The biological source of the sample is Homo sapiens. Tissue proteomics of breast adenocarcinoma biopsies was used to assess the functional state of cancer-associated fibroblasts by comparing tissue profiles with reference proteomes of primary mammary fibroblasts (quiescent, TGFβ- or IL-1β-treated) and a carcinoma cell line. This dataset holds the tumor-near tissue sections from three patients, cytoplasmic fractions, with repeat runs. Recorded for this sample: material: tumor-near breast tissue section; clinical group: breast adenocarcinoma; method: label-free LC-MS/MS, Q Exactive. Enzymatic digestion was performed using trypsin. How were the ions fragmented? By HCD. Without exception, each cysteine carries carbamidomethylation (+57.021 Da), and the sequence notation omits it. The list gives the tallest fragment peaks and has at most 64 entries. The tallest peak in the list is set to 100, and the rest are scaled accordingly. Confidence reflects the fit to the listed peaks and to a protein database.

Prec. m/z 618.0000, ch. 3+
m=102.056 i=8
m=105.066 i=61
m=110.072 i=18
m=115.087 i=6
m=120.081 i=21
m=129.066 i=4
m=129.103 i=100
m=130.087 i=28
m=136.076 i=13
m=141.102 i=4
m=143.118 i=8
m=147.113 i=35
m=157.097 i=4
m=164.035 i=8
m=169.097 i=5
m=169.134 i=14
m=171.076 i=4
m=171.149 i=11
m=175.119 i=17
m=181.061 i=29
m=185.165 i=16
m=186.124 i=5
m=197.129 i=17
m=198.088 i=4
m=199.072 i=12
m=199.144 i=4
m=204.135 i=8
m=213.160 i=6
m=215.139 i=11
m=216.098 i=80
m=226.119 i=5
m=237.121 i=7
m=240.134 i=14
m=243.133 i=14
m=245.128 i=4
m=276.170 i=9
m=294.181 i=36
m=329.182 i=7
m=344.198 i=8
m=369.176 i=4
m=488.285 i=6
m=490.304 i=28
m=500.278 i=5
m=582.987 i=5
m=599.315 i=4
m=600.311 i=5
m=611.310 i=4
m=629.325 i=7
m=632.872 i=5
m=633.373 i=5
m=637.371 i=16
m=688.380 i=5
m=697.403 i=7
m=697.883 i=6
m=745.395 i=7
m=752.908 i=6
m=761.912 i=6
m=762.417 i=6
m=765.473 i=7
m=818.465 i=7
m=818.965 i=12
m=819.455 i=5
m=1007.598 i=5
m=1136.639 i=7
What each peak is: 102.056 imm(E) | 120.081 imm(F) | 129.103 y1-H2O | 130.087 y1-NH3 | 147.113 y1 | 197.129 y3 2+ | 198.088 b2-H2O | 199.072 b2-NH3 | 215.139 LE-CO internal | 216.098 b2 | 243.133 LE internal | 245.128 FP internal | 276.170 y2-H2O | 294.181 y2 | 329.182 b3 | 344.198 FPV internal | 490.304 y4 | 599.315 b10-NH3 2+ | 632.872 y10 2+ | 633.373 y10 2+ isotope | 637.371 y5 | 688.380 y11-H2O 2+ | 697.403 y11 2+ | 752.908 y12-H2O 2+ | 761.912 y12 2+ | 762.417 y12 2+ isotope | 765.473 y6 | 818.465 y13 2+ | 818.965 y13 2+ isotope | 1007.598 y8 | 1136.639 y9
Candidate: SQLEEKENKKFPVFK via the M+1 peak
Estimated confidence: leaning, 65%
Alternative assignments: SQLEEKEN(+0.98)KKFPVFK (doubtful, 25%)
Protein: Cystatin-B (CSTB, P04080) | Neutral mass: 1850.978 Da (M+1 peak)